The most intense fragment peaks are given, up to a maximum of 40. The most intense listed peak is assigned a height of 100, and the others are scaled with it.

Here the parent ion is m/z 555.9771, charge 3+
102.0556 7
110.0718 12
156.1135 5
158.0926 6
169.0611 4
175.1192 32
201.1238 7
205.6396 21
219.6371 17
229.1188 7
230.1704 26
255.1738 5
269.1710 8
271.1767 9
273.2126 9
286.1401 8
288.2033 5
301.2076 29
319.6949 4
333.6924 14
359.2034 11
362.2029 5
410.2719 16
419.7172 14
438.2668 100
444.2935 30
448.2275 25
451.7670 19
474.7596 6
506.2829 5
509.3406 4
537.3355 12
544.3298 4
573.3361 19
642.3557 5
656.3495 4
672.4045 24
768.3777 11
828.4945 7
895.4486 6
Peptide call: [TMT6plex]-AHVEGDGVVEGVIR
Confidence in the match: 99%
Chemical formula: C69[13C]4H121N20[15N]O23
Precursor mass error: +2.8 ppm
Bond coverage: 12 of 13
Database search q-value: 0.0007
Protein: Structural maintenance of chromosomes flexible hinge domain-containing protein 1 (Smchd1, Q6P5D8)
Protein's organism: Mus musculus
Neutral mass: 1664.909 Da
Order not fixed by the main ion series: G11-V12
Ion assignments:
| m/z | ion |
|---|---|
| 175.1192 | y1 |
| 288.2033 | y2 |
| 444.2935 | y4 |
| 573.3361 | y5 |
| 672.4045 | y6 |
| 828.4945 | y8 |
| 301.2076 | b1 |
| 438.2668 | b2 |
| 219.6371 | b2^2+ |
| 537.3355 | b3 |
| 269.1710 | b3^2+ |
| 333.6924 | b4^2+ |
| 362.2029 | b5^2+ |
| 419.7172 | b6^2+ |
| 895.4486 | b7 |
| 448.2275 | b7^2+ |
| 158.0926 | y1-NH3 |
| 271.1767 | y2-NH3 |
| 273.2126 | a1 |
| 410.2719 | a2 |
| 509.3406 | a3 |
| 201.1238 | internal VE-CO |
| 229.1188 | internal VE |
| 286.1401 | internal VEG |
| 102.0556 | immonium E |
| 110.0718 | immonium H |
| 230.1704 | cleaved tag |

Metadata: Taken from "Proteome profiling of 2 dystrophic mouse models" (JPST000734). The sample was obtained from Mus musculus. The sample: strain: C57BL/6 background; material: tibialis anterior muscle; health: mixed: healthy and Duchenne muscular dystrophy models; time: 16 weeks of age; multiplexed genotypes: wild type, mdx, mdx52 (3 mice each); fraction: IEF fraction 55. The protease here was trypsin. Fragmentation by HCD; spectra measured on Q Exactive.